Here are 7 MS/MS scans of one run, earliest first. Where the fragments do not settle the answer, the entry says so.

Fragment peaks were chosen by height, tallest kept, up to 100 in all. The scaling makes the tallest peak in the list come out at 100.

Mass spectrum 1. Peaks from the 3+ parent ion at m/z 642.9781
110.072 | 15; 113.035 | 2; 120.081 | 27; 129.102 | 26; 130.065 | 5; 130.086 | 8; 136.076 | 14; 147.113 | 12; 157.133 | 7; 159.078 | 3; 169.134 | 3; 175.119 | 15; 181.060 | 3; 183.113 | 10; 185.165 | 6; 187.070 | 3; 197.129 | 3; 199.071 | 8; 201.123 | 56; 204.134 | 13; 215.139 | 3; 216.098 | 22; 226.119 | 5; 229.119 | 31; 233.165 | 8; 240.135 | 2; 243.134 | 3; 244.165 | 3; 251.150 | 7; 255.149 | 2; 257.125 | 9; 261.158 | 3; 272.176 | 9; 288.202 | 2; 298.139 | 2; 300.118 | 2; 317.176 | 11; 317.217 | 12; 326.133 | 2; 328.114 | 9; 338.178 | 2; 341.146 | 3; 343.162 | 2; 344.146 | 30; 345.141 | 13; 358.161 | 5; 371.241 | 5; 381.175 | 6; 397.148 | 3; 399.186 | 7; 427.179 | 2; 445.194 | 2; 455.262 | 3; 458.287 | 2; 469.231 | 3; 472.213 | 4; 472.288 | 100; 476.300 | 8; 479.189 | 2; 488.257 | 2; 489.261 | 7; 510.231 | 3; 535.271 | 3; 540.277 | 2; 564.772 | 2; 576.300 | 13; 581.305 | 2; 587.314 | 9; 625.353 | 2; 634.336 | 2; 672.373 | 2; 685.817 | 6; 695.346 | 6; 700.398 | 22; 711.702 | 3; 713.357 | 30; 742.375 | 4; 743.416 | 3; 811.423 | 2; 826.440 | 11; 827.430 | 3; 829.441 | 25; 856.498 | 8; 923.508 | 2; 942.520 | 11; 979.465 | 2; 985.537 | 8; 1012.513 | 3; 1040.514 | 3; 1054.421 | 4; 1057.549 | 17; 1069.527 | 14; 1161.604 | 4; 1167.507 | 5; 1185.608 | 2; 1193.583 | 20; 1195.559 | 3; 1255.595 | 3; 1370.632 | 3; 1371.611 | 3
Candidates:
  TNEVLDADGWLHSGDLGK: very high, 99%
Assigned peaks: 713.357 y7 | 129.102 y1-H2O | 216.098 b2 | 110.072 imm H | 1069.527 y10 | 576.300 y6 | 345.141 b3 | 204.134 y2 | 147.113 y1 | 317.217 y3 | 826.440 y8 | 328.114 b3-NH3 | 199.071 b2-NH3 | 130.086 y1-NH3 | 489.261 y5 | 685.817 y13++ | 695.346 y7-H2O | 742.375 y14++ | 1370.632 y13 | 1255.595 y12 | 1012.513 y9 | 535.271 y10++ | 397.148 int. HSGD | 427.179 b4-NH3 | 343.162 int. NEV
Probable co-eluting peptide: DLDLELDPSIR/2 at m/z 643.34, with 175.119 y1 | 229.119 b2 | 288.202 y2 | 344.146 b3 | 472.288 y4 | 587.314 y5 | 700.398 y6 | 829.441 y7 | 942.520 y8 | 1057.549 y9

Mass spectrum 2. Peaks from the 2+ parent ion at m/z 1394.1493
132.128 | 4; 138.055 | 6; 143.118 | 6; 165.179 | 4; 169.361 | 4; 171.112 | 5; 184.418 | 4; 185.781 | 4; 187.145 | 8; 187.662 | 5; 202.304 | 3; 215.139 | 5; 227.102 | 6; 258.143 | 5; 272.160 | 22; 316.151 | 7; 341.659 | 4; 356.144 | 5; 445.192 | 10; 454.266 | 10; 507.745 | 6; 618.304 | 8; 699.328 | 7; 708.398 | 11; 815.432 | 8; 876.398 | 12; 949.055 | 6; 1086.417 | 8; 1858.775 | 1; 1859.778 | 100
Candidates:
  TLGISLDEVPEEEEIQEEESGPTEK: low, 60%
Assigned peaks: 1859.778 y16 | 272.160 b3 | 876.398 y8 | 445.192 int. SLDE | 454.266 b5-H2O | 618.304 y6 | 187.145 a2 | 316.151 int. SLD | 143.118 int. LG-CO | 227.102 int. PE | 356.144 int. PEE | 215.139 b2 | 258.143 y2-H2O | 171.112 int. LG

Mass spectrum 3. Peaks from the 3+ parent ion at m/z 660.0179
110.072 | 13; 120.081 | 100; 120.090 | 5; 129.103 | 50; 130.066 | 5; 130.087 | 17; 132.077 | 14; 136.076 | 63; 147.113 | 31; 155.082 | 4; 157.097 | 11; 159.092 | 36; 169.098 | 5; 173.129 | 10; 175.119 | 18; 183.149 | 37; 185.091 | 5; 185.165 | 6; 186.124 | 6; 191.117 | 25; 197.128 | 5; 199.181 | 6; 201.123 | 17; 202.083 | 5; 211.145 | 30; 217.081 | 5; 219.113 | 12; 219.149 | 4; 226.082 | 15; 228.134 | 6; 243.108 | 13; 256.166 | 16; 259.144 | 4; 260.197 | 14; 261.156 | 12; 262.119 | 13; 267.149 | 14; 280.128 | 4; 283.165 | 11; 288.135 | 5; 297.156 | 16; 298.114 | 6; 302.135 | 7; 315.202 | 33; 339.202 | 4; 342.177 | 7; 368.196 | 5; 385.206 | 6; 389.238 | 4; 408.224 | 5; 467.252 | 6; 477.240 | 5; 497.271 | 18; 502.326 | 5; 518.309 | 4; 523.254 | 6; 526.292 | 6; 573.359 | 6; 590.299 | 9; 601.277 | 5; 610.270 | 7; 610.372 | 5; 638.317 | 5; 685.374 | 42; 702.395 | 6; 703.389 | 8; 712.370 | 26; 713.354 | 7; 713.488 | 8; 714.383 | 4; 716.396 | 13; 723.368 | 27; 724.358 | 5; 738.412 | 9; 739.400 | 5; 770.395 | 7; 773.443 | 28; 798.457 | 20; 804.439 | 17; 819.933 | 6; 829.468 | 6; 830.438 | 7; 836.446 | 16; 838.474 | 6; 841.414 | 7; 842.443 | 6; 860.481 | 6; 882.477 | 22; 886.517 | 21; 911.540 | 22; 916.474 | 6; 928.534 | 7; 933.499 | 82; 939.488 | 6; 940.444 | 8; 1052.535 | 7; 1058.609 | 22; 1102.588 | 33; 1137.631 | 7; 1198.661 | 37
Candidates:
  KQGGLGGNLGYPLLSDFNK: very high, 99%
Assigned peaks: 120.081 b2-H2O++ | 933.499 y8 | 136.076 imm Y | 129.103 y1-H2O | 147.113 y1 | 723.368 y6 | 712.370 b8 | 882.477 b10 | 130.087 y1-NH3 | 804.439 y15++ | 297.156 b3-NH3 | 836.446 y7 | 243.108 int. QGG | 261.156 y2 | 342.177 int. LGGN | 523.254 y4 | 916.474 b18++ | 467.252 y8++ | 228.134 int. GGL | 408.224 y3

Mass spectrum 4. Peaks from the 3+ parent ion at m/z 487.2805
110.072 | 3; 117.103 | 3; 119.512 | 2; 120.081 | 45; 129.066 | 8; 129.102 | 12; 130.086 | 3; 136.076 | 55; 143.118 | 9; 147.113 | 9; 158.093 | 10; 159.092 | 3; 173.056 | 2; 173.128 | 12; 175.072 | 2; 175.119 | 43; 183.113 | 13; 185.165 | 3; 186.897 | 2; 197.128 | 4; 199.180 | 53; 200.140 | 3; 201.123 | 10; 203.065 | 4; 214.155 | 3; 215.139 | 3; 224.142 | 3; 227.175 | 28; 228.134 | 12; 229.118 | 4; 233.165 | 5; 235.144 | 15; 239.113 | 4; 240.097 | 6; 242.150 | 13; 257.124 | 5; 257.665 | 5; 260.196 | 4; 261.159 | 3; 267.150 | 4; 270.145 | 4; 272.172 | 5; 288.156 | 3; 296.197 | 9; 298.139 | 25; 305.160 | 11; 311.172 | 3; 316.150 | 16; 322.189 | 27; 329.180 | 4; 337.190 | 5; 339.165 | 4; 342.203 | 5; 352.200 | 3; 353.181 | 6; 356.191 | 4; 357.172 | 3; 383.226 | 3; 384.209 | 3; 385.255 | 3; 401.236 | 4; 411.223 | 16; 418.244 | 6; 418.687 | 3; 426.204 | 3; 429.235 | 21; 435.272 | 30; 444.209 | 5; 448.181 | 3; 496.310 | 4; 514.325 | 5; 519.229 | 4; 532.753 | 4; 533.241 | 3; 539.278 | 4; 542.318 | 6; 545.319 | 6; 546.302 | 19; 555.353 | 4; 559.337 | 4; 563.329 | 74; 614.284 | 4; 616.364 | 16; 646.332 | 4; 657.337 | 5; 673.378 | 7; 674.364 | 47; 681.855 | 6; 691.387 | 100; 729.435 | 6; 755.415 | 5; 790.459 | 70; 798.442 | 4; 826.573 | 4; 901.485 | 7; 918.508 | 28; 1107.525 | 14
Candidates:
  LLDSLQVQQLFR: very high, 99%
Assigned peaks: 691.387 y5 | 563.329 y4 | 790.459 y6 | 199.180 a2 | 674.364 y5-NH3 | 120.081 imm F | 175.119 y1 | 435.272 y3 | 227.175 b2 | 918.508 y7 | 322.189 y2 | 298.139 int. LDS-H2O | 429.235 b4 | 546.302 y4-NH3 | 411.223 b4-H2O | 316.150 int. LDS | 242.150 int. LQ | 183.113 int. SL-H2O | 228.134 int. QV | 173.128 int. SL-CO | 305.160 y2-NH3 | 201.123 int. SL | 158.093 y1-NH3 | 901.485 y7-NH3 | 545.319 y4-H2O | 542.318 b5 | 418.244 y3-NH3 | 444.209 int. DSLQ | 514.325 a5 | 257.124 int. QQ | 342.203 b3 | 233.165 int. LF-CO | 203.065 int. DS | 229.118 int. LD | 356.191 int. QVQ | 401.236 a4 | 329.180 int. SLQ | 200.140 int. QV-CO | 214.155 int. LQ-CO | 261.159 int. LF | 311.172 int. SLQ-H2O | 175.072 int. DS-CO

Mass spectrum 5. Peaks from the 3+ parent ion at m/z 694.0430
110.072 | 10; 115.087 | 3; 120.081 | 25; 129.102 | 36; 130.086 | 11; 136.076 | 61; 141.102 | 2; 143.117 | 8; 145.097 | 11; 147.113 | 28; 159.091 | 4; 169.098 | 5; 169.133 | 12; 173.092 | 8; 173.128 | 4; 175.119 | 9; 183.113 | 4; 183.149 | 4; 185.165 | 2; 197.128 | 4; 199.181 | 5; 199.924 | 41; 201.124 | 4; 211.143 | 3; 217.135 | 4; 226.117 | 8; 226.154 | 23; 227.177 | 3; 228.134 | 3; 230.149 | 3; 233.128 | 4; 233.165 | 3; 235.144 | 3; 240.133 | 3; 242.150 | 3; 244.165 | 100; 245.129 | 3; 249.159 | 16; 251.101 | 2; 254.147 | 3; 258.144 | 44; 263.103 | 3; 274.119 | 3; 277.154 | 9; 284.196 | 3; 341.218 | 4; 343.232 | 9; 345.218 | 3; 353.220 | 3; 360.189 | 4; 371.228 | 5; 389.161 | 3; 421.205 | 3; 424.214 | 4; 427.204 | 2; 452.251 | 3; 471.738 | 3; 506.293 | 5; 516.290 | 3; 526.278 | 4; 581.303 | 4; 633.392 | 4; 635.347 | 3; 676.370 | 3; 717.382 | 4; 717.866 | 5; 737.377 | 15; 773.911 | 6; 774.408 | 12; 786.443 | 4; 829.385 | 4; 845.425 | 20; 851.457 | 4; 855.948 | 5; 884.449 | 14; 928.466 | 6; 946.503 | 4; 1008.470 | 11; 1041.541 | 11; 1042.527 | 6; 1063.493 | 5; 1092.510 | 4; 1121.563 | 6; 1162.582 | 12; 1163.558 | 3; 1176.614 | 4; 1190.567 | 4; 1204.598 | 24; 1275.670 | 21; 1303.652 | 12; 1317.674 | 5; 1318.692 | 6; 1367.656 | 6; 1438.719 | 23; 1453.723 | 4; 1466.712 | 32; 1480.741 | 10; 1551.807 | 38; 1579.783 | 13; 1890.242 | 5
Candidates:
  SGILYLFDRPSEPVYVPK: high, 90%
Assigned peaks: 244.165 y2 | 136.076 imm Y | 258.144 b3 | 129.102 y1-H2O | 147.113 y1 | 120.081 imm F | 226.154 y2-H2O | 130.086 y1-NH3 | 343.232 y3 | 773.911 y13++ | 506.293 y4 | 371.228 b4 | 360.189 int. PVY | 717.382 y12++ | 240.133 b3-H2O | 284.196 int. GIL | 353.220 b4-H2O | 230.149 a3

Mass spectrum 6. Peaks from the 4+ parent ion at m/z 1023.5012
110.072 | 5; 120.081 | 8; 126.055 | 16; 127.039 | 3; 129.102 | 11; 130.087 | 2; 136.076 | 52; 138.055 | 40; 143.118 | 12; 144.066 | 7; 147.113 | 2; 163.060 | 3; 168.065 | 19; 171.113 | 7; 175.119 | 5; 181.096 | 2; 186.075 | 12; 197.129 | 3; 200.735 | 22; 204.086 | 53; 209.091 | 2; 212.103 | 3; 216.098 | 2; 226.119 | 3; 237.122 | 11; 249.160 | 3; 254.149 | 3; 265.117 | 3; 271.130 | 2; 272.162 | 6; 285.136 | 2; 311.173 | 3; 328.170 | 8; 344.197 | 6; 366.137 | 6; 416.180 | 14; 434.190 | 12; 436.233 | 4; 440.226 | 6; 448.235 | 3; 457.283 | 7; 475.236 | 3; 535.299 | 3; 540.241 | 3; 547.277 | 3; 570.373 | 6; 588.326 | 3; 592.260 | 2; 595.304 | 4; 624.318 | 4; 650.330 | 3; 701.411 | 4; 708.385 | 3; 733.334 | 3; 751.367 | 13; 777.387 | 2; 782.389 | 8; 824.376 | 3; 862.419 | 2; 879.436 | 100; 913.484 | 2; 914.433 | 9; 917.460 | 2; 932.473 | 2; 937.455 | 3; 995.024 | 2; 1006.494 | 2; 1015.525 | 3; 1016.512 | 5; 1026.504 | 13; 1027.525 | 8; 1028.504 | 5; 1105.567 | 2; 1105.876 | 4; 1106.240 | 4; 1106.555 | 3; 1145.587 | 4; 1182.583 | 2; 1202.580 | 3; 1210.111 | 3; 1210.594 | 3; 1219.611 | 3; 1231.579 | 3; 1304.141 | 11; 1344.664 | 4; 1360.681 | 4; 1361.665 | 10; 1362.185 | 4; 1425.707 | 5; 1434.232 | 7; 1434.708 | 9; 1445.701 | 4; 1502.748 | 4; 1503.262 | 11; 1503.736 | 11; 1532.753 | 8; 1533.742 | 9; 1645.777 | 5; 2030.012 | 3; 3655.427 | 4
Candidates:
  AVTYLNDPNVHFIGTNNDIERPSPSANKFPGTGC[Carbamidomethyl]FIK: high, 90%
Assigned peaks: 879.436 y8 | 136.076 imm Y | 1026.504 y9 | 143.118 a2 | 1304.141 y24++ | 1503.262 y27++ iso1 | 129.102 y1-H2O | 120.081 imm F | 782.389 y7 | 171.113 b2 | 1434.232 y26++ | 440.226 y8++ | 272.162 b3 | 1425.707 y26-NH3++ | 110.072 imm H | 624.318 y5 | 595.304 int. PNVHF | 1360.681 y25++ | 1502.748 y27++ | 254.149 b3-H2O | 1219.611 y33+++ | 708.385 int. PNVHFI | 448.235 int. PNVH | 311.173 int. PNV | 1105.567 y30+++ | 147.113 y1 | 130.087 y1-NH3 | 216.098 int. GTG | 932.473 y17++ | 777.387 b7 | 862.419 y8-NH3

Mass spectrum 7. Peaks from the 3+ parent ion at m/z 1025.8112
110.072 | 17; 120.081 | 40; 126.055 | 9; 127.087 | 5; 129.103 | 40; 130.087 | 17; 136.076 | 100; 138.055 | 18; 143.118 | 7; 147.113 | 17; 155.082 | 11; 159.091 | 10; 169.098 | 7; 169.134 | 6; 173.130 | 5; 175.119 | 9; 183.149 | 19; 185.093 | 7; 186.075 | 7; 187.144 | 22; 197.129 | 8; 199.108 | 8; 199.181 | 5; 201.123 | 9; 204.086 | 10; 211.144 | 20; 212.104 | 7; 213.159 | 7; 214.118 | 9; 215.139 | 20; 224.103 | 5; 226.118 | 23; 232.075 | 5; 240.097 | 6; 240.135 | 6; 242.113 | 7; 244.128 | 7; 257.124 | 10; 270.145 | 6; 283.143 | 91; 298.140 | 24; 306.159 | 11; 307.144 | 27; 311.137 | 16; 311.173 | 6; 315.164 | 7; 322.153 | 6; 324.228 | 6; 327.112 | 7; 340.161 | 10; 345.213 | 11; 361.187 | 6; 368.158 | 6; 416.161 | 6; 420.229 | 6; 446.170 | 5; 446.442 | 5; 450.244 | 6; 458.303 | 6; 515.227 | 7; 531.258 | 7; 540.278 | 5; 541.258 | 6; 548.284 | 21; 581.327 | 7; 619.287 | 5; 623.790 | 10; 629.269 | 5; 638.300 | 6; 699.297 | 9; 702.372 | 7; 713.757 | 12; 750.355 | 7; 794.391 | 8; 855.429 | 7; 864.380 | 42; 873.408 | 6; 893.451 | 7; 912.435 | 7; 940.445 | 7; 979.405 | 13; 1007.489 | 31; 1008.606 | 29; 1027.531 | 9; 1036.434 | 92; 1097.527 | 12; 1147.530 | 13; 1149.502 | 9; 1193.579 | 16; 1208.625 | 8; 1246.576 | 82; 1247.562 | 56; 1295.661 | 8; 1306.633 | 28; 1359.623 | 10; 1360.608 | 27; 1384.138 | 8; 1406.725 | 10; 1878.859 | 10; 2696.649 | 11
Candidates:
  YFGPSC[Carbamidomethyl]AVNSLIDKYNPLGDNSDQLC[Carbamidomethyl]K: very high, 99%
Assigned peaks: 136.076 imm Y | 1036.434 y9 | 283.143 a2 | 1246.576 y11 | 864.380 y7 | 129.103 y1-H2O | 120.081 imm F | 307.144 y2 | 1360.608 y12 | 548.284 y4 | 211.144 int. PL | 183.149 int. PL-CO | 130.087 y1-NH3 | 147.113 y1 | 311.137 b2 | 979.405 y8 | 1097.527 y19++ | 155.082 int. GP | 623.790 y11++ | 340.161 a3 | 1149.502 y10 | 214.118 int. VN | 201.123 int. SL | 315.164 int. NSL | 940.445 y16++ | 531.258 y4-NH3 | 185.093 int. PS | 750.355 y6 | 242.113 int. GPS | 244.128 int. DK | 212.104 int. NP | 515.227 int. PSC[Carbamidomethyl]AV | 368.158 b3 | 420.229 y3 | 416.161 int. PSC[Carbamidomethyl]A | 232.075 int. C[Carbamidomethyl]A | 629.269 int. PSC[Carbamidomethyl]AVN | 127.087 int. GP-CO | 173.130 int. SL-CO | 224.103 int. GPS-H2O

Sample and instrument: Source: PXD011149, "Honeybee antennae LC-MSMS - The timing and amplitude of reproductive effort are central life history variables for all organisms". Taxon: Apis mellifera. The study asks why honey bees selected for royal jelly production raise far more queens, focusing on sensory differences in nurse bees. Antennal proteomes of nurse bees from unselected Italian bees and royal jelly bees (3 colonies each) were compared by label-free quantification. Enzyme used for proteolysis: trypsin. Instrument = Q Exactive.